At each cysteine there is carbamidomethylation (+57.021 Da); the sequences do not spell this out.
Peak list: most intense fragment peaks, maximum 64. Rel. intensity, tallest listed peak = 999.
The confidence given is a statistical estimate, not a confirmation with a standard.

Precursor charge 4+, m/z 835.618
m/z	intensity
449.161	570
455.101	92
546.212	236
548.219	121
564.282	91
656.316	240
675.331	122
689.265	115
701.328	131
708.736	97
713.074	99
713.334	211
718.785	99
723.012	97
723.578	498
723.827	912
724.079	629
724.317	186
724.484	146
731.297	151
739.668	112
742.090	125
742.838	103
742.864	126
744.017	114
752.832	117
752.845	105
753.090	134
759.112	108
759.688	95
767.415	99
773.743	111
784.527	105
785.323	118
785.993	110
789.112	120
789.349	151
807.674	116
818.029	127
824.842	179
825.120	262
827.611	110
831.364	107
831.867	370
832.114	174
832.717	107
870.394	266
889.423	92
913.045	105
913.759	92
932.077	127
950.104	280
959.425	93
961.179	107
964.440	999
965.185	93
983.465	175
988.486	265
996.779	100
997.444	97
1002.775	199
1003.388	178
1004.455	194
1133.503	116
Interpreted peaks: 675.331 [y6]; 889.423 [y8 +DV]; 988.486 [y9 +V]; 742.838 [y14(2+)]; 701.328 [y19(3+)]; 744.017 [y20(3+) +Q]; 870.394 [y23(3+) +DTY]; 932.077 [y25(3+) +GQ]; 964.440 [y26(3+) +P]; 1002.775 [y27(3+) +D]; 449.161 [b4]; 546.212 [b5 +P]; 731.297 [b7 +GQ]; 785.323 [b14(2+)]; 831.364 [precursor-NH3(4+)]
Sequence: GEFDPGQDTYQHPPK[Carbamyl]DSSGQHVDVSPTSQR
Probability correct: 0.30
Precursor neutral mass: 3338.443 Da

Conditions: The sample: organism: Macaca fascicularis; material: sperm. The protease used was trypsin. Which instrument? timsTOF Pro.